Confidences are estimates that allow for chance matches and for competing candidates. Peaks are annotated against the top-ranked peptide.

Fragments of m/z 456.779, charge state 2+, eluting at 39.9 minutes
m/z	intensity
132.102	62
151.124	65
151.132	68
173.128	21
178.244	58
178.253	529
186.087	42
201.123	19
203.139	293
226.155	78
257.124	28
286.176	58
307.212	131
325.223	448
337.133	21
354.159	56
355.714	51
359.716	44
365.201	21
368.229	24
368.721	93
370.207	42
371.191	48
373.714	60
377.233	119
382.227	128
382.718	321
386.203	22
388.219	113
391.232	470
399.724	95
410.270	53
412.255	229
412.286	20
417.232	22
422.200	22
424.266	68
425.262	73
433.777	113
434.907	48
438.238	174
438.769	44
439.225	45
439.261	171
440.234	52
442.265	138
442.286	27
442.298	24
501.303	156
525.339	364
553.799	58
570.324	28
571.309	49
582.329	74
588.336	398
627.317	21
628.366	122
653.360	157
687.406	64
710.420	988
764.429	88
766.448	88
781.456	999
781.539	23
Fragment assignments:
- y1, 132.102
- y2, 203.139
- y4, 388.219
- y5, 501.303
- y6, 588.336
- y7, 687.406
- b2, 226.155
- b3, 325.223
- b4, 412.255
- b5, 525.339
- b7, 710.420
- b7++, 355.714
- b8, 781.456
- b8++, 391.232
- y4-H2O, 370.207
- y4-NH3, 371.191
- y6-H2O, 570.324
- y6-NH3, 571.309
- y8-H2O, 766.448
- b3-H2O, 307.212
- b8-NH3, 764.429
- b8-H2O++, 382.227
- b8-NH3++, 382.718
- internal SL-CO, 173.128
- internal GQ, 186.087
- internal SL, 201.123
- internal GQA, 257.124
- internal SLGQ, 386.203
Candidate: KPVSLGQAL 99%
PTMs: none; Theoretical neutral mass: 911.5440 Da; Intensity explained: 67%; Bonds covered: 6 of 8; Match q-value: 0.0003; Neutral mass: 911.543 Da; Order not shown by the fragments: K1-P2, G6-Q7

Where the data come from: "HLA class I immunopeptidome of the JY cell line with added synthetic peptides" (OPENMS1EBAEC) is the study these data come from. The sample material stems from Homo sapiens. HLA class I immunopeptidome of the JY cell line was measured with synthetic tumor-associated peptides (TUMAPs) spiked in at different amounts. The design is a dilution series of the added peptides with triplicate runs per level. Conditions of this sample: strain: JY cell line. The spectra come from peptides that were not subjected to protease digestion. The peptide ions were fragmented by CID.